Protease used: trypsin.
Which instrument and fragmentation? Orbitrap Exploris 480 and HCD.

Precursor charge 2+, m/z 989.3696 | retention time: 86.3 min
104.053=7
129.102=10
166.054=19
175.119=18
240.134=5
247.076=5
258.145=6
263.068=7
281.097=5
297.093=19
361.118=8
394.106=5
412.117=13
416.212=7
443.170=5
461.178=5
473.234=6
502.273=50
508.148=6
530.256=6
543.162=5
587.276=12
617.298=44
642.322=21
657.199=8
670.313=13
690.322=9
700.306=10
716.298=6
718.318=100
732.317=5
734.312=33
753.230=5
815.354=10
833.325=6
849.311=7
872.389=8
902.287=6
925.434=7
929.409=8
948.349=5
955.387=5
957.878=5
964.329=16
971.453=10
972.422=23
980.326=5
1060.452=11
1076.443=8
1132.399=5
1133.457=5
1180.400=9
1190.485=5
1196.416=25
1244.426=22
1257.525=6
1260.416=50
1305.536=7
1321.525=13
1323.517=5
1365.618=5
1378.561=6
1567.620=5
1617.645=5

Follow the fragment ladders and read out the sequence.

Precursor (2+) at m/z 989.3696: neutral mass 1976.725 Da.

y ions read from the C-terminal end; the starting point is water plus a proton (19.018):
y1 166.054: +147.036 = M(+15.99)
y2 297.093: +131.039 = M
y3 412.117: +115.024 = D
y4 543.162: +131.045 = M
y 657.199: +114.037 = perhaps N, or G + G
y 902.287: +245.088 = a gap (could be M + N, in either order)
y 1260.416: +358.129 = a gap, not read here
How far from the last y ion to MH+? 717.32 = a gap, not read here

b series, read from the N-terminus, beginning at a proton (1.007):
b2 258.145: +257.138 = a gap (could be E + K, or R + T, in either order)
b4 416.212: +158.067 = a gap (could be A + S, or G + T, in either order)
b5 473.234: +57.022 = G
b6 530.256: +57.022 = G
b7 587.276: +57.020 = G
b8 718.318: +131.042 = M
b10 872.389: +154.071 = a gap (could be G + P, in either order)
b11 929.409: +57.020 = G
b12 1076.443: +147.034 = M(+15.99)
b13 1133.457: +57.014 = G
b14 1190.485: +57.028 = G
b15 1321.525: +131.040 = M
b16 1378.561: +57.036 = G

The complement of y 543.162 lies 57.02 from b 1378.561: G

Sequence with mass gaps: {257.138}{158.067}GGGM{154.071}GM(+15.99)GGMGGMDMM(+15.99).

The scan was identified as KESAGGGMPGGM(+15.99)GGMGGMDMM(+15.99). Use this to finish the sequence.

257.138: KE, 257.138 by calculation
158.067: SA, 158.069 by calculation
154.071: PG, 154.074 by calculation
Whole peptide: calculated 1976.723 Da, measured 1976.725.

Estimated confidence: fairly confident, 95%
Peaks accounted for: 104.053 imm M, 166.054 y1, 240.134 b2-H2O, 247.076 internal MD, 258.145 b2, 297.093 y2, 361.118 internal GGMD, 394.106 y3-H2O, 412.117 y3, 416.212 b4, 473.234 b5, 530.256 b6, 543.162 y4, 587.276 b7, 657.199 y6, 690.322 a8, 700.306 b8-H2O, 718.318 b8, 872.389 b10, 902.287 y9, 929.409 b11, 1076.443 b12, 1133.457 b13, 1190.485 b14, 1196.416 y13-CH4SO, 1257.525 b15-CH4SO, 1260.416 y13, 1321.525 b15, 1378.561 b16, 1617.645 b19-CH4SO